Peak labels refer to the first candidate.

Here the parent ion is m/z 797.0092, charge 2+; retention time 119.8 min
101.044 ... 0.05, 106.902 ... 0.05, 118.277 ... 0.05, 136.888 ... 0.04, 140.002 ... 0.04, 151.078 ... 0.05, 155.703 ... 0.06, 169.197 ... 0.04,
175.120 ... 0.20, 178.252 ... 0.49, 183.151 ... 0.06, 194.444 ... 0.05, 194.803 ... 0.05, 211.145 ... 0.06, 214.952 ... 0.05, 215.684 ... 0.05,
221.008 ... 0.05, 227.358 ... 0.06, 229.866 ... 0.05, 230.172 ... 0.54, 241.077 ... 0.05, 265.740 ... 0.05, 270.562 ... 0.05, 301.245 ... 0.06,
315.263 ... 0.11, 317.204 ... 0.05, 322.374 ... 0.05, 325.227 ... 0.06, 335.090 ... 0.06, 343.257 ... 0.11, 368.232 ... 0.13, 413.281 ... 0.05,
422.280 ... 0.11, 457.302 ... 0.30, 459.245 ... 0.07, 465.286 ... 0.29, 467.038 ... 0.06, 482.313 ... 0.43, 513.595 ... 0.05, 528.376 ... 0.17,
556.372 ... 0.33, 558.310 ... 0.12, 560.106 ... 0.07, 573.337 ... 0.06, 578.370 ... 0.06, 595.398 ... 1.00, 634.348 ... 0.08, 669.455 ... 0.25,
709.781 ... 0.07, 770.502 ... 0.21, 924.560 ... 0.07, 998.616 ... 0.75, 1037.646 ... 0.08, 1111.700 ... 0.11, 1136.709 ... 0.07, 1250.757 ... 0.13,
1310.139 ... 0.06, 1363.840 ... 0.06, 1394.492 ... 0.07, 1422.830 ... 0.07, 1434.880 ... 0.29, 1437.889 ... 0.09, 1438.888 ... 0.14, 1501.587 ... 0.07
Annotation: 175.120 [y1 +R]; 482.313 [y4 +PPL]; 595.398 [y5 +L]; 924.560 [y8 +TID]; 1037.646 [y9 +L]; 1136.709 [y10 +V]; 1250.757 [y11 +N]; 343.257 [b1 +(tmt)-L]; 457.302 [b2 +N]; 556.372 [b3 +V]; 669.455 [b4 +L]; 770.502 [b5 +T]; 998.616 [b7 +ID]; 1111.700 [b8 +L]; 368.232 [y3-NH3]; 465.286 [y4-NH3]; 578.370 [y5-NH3]; 315.263 [a1]; 528.376 [a3]; 183.151 [LP-CO internal]; 211.145 [LP internal]; 230.172 [whole tag]
Likeliest peptide: (tmt)-LNVLTIDLPPLR
P(correct): 99%
Matched intensity: 63% | Backbone bonds with an ion: 8 of 11 | Species: Desulfitobacterium hafniense | Order not fixed by the main ion series: I6-D7, P9-L11

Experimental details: The sample comes from Desulfitobacterium hafniense DCB-2. Sample details: strain: DCB-2; material: cells; extract: OFF-Gel peptide fraction; fraction: 07. The proteins were cleaved with trypsin. The instrument in this experiment was Orbitrap Fusion Lumos; ions were fragmented by HCD.